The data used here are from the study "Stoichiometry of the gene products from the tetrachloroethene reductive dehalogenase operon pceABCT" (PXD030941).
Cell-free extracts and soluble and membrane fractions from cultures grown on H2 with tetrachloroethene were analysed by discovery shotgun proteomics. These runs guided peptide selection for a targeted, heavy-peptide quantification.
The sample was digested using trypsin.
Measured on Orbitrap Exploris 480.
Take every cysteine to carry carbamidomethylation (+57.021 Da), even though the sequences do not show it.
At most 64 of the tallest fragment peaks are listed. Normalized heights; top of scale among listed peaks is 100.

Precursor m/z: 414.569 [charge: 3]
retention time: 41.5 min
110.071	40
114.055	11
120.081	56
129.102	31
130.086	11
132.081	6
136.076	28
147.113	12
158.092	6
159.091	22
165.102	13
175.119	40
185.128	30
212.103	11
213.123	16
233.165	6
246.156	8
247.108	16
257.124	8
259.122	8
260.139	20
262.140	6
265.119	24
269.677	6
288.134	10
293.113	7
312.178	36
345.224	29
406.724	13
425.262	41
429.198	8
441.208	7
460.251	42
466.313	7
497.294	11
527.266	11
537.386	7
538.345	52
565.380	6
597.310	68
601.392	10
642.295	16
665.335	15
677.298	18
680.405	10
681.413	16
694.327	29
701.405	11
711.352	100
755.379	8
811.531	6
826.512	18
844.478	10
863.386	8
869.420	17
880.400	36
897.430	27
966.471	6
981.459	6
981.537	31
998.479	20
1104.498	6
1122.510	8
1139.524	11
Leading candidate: FLHYALGHRK
Match confidence: 0.99
Runners-up: -
Modifications: none
Chemical formula: C59H88N18O12
Calculated monoisotopic mass: 1240.6829 Da
Matched intensity: 20%
Bonds covered: 5 of 9
Neutral mass: 1240.685 Da
Residues whose order the peaks leave open: F1-L2, A5-L6, G7-R9
Matched peaks:
| m/z | ion |
|---|---|
| 110.07 | immonium H |
| 120.08 | immonium F |
| 129.10 | y(1)-H2O |
| 130.09 | y(1)-NH3 |
| 136.08 | immonium Y |
| 147.11 | y(1) |
| 233.17 | a(2) |
| 497.29 | y(4) |
| 681.41 | y(6) |
| 844.48 | y(7) |
| 981.54 | y(8) |